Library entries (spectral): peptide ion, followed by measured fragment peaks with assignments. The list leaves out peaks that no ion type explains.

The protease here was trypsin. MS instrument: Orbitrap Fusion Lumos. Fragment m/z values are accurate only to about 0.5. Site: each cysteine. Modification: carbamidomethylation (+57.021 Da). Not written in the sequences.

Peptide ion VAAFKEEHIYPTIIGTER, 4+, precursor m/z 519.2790
143.07; 12.5 <a2>
171.08; 18.7 <b2>
175.17; 14.5 <y1>
242.14; 11.3 <b3>
288.24; 12.7 <y5++>
405.26; 10.8 <y3>
444.15; 16.4 <y4-H2O or y8++>
456.97; 24.0 <b8++ or b12-H2O+++>
462.20; 100.0 <y4>
463.22; 28.7 <y4 iso1>
513.54; 23.8 <b9++>
575.27; 40.5 <y5>
576.26; 14.6 <y5 iso1>
595.31; 19.2 <b10++>
685.23; 42.4 <b12-H2O++ or b12-NH3++>
694.14; 12.3 <b12++>
807.29; 15.8 <b14++>
912.47; 6.6 <b8>
P(correct): 99%